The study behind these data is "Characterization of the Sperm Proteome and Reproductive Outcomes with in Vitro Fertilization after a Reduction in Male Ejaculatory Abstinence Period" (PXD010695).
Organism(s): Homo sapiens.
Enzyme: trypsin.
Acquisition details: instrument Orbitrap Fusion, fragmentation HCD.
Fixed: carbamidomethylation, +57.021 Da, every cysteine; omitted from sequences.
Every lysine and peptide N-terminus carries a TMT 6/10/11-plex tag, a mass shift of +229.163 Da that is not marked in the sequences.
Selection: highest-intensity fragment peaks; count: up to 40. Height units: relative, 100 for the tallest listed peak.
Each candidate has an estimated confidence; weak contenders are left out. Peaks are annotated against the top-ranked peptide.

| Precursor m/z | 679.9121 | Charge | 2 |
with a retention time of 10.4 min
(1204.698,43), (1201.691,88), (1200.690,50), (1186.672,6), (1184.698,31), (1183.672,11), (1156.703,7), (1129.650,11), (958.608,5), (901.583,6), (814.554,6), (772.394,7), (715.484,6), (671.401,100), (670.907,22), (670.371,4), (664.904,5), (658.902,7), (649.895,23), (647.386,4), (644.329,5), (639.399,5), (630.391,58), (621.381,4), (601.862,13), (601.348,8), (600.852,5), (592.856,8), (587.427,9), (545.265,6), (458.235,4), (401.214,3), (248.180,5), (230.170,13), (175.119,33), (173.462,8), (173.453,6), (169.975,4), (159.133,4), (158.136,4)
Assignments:
175.119	y1 +R
401.214	y3 +PE
458.235	y4 +G
545.265	y5 +S
644.329	y6 +V
772.394	y7 +Q
587.427	b1 +K
715.484	b2 +Q
814.554	b3 +V
901.583	b4 +S
958.608	b5 +G
1184.698	b7 +PE
592.856	b7++
1156.703	a7
670.907	precursor-H2O++
671.401	precursor-NH3++
230.170	intact tag
Rank 1: KQVSGPER
Confidence: 0.99
Next best: none
Calculated mass: 1357.8083 Da; Mass error: +1.0 ppm; Matched intensity: 42%; Order not fixed by the main ion series: P6-E7